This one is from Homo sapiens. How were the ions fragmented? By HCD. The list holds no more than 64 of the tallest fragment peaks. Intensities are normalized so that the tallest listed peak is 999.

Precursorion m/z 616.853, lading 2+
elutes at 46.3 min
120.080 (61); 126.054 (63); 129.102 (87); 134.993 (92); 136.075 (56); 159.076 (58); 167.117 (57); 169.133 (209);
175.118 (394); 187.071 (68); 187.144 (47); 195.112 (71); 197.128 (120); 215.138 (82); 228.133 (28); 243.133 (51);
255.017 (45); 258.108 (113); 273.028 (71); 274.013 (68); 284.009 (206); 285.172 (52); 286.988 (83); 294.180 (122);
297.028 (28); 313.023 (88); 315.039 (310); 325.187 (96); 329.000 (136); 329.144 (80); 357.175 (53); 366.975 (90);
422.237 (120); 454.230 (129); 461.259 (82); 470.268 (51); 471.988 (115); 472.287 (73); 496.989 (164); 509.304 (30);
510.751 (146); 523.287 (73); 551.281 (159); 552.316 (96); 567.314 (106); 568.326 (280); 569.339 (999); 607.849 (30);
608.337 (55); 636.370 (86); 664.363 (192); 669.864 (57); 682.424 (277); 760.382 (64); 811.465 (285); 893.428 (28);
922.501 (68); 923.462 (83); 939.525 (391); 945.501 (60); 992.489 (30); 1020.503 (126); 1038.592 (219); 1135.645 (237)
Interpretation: PPVQELPPSLR (99%)
Calculated monoisotopic mass: 1231.6925 Da; Intensity explained: 68%; From protein: Zinc finger matrin-type protein 5 (ZMAT5, Q9UDW3); Location: 144-154; Protein's organism: Homo sapiens; Measured neutral mass: 1231.691 Da; Order not fixed by the main ion series: P8-S9
Peak labels: 167.12 (a2); 169.13 (internal PV-CO); 175.12 (y1); 195.11 (b2); 197.13 (internal PV); 215.14 (internal EL-CO); 228.13 (internal VQ); 243.13 (internal EL); 258.11 (internal QE); 285.17 (y5^2); 294.18 (b3); 325.19 (internal PVQ); 357.18 (internal VQE); 422.24 (b4); 454.23 (internal PVQE); 461.26 (y8-H2O^2); 470.27 (y8^2); 472.29 (y4); 523.29 (a5); 551.28 (b5); 552.32 (y5-NH3); 567.31 (internal PVQEL); 568.33 (y10^2); 569.34 (y5); 607.85 (p-H2O^2); 608.34 (p-NH3^2); 636.37 (a6); 664.36 (b6); 682.42 (y6); 811.47 (y7); 922.50 (y8-NH3); 939.53 (y8); 945.50 (b9); 1038.59 (y9); 1135.65 (y10)